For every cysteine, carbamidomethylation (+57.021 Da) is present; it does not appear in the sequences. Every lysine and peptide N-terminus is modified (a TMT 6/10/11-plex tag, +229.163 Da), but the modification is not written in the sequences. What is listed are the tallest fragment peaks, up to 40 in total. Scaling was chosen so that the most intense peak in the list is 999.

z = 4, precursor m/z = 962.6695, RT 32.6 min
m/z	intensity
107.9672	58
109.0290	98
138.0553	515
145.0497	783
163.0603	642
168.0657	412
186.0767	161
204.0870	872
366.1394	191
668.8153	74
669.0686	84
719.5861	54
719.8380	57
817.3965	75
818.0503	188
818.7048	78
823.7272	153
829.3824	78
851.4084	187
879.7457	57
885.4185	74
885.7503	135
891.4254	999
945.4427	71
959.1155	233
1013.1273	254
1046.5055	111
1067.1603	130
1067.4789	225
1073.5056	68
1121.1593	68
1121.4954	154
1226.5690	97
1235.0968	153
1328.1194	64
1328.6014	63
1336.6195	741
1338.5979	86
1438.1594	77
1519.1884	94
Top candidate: YEFCPFHN(+1378.48)VTQHEQTFR
How sure: fairly confident, 90%
Mods: an N-glycan of composition HexNAc2Hex6 on N8 | Theoretical neutral mass: 3846.6291 Da | Precursor mass error: +5.1 ppm | Bonds covered: 5 of 16 | Observed mass: 3846.649 Da
Peak annotations:
- 138.0553: oxonium HexNAc fragment
- 168.0657: oxonium HexNAc-2H2O
- 186.0767: oxonium HexNAc-H2O
- 204.0870: oxonium HexNAc
- 366.1394: oxonium HexHexNAc
- 668.8153: Y1^4+
- 669.0686: Y1^4+ isotope
- 719.5861: Y2^4+
- 719.8380: Y2^4+ isotope
- 817.3965: y6
- 823.7272: Y0^3+
- 829.3824: b4
- 891.4254: Y1^3+
- 945.4427: y7
- 959.1155: Y2^3+
- 1013.1273: Y3^3+
- 1046.5055: y8
- 1067.1603: Y4^3+
- 1073.5056: b6
- 1121.1593: Y5^3+
- 1121.4954: Y5^3+ isotope
- 1235.0968: Y0^2+
- 1336.6195: Y1^2+
- 1438.1594: Y2^2+
- 1519.1884: Y3^2+

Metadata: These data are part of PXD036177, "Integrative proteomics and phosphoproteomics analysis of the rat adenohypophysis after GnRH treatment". Origin (species): Rattus norvegicus. Recorded for this sample: material: adenohypophysis; multiplexed conditions: negative control and GnRH (gonadorelin) treated. The protease used was trypsin. Tandem mass spectra were obtained on Q Exactive HF by means of HCD fragmentation.